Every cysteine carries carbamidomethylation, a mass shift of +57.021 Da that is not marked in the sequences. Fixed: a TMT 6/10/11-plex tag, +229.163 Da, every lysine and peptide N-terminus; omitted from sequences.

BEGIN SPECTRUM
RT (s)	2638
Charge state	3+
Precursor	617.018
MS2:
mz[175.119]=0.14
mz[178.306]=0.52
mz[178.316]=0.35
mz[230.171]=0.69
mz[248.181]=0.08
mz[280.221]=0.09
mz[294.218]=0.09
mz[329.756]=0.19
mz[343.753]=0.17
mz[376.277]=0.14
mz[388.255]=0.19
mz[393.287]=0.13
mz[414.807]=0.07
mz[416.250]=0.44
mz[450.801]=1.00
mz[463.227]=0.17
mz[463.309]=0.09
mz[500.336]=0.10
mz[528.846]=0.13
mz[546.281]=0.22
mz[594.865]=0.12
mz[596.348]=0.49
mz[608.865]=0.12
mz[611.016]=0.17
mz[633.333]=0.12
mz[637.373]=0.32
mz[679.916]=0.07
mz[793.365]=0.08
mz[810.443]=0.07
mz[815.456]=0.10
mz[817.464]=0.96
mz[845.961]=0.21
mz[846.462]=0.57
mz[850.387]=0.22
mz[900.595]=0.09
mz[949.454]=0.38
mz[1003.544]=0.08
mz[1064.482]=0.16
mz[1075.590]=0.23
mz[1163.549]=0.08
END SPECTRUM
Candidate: KVVDVGCGIGGSSR
How sure: very strong
Close rivals: none found
Bond coverage: 10 of 13
Observed mass: 1848.032 Da
Peaks accounted for: y1 at 175.119, tag ion at 230.171, b1 2+ at 294.218, b2 2+ at 343.753, b3 2+ at 393.287, b4 2+ at 450.801, y5 at 463.227, b5 2+ at 500.336, b6 2+ at 528.846, b7 2+ at 608.865, precursor-H2O 3+ at 611.016, y7 at 633.333, b8 2+ at 637.373, y8 at 793.365, y9 at 850.387, b4 at 900.595, y10 at 949.454, y11 at 1064.482, y12 at 1163.549

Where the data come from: Sampled organism(s): Arabidopsis thaliana. Experimental condition: strain: Col-4; material: seedlings; genotype: wild type; medium: half-strength Murashige and Skoog, 1% sucrose, agar; fraction: 5. Digestion was done with trypsin. The spectra come from Orbitrap Fusion Lumos, and fragmentation was by HCD.